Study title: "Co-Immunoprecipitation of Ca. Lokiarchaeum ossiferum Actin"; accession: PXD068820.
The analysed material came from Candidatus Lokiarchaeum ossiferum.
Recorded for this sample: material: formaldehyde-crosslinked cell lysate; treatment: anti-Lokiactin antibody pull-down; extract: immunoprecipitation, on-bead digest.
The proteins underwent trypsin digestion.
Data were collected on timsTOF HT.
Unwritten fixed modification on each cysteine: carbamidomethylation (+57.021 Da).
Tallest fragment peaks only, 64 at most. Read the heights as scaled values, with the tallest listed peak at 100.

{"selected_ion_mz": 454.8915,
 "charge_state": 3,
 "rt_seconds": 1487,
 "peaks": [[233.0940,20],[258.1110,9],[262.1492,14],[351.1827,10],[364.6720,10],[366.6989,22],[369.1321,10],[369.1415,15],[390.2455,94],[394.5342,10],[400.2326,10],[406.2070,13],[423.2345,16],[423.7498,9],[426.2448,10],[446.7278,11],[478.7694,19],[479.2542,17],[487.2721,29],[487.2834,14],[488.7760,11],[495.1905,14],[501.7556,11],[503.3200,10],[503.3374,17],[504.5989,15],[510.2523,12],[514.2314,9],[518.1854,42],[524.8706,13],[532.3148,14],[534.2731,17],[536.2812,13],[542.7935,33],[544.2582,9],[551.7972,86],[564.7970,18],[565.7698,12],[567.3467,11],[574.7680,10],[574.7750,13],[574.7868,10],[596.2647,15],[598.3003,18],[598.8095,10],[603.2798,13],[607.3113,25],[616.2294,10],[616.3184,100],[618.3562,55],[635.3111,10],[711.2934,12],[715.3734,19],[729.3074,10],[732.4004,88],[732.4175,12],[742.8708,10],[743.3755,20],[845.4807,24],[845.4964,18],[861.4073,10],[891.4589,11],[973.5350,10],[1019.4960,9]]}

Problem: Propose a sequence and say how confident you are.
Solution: MEEQLNDISRK (prob. 99%)

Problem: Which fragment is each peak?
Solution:
- 233.0940: a2
- 366.6989: y6²⁺
- 390.2455: y3
- 478.7694: y8-NH3²⁺
- 487.2721: y8²⁺
- 503.3374: y4
- 518.1854: b4
- 542.7935: y9-H2O²⁺
- 551.7972: y9²⁺
- 607.3113: y10-H2O²⁺
- 616.3184: y10²⁺
- 618.3562: y5
- 715.3734: y6-NH3
- 732.4004: y6
- 845.4807: y7
- 973.5350: y8

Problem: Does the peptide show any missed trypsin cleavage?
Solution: 1 found, after R10.

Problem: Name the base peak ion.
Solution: The ion y10²⁺ accounts for m/z 616.3184: the last 10 residues (EEQLNDISRK), charge 2+.

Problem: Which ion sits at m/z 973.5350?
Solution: The peak at m/z 973.5350 is the ion y8, which here means the last 8 residues (QLNDISRK), charge 1+.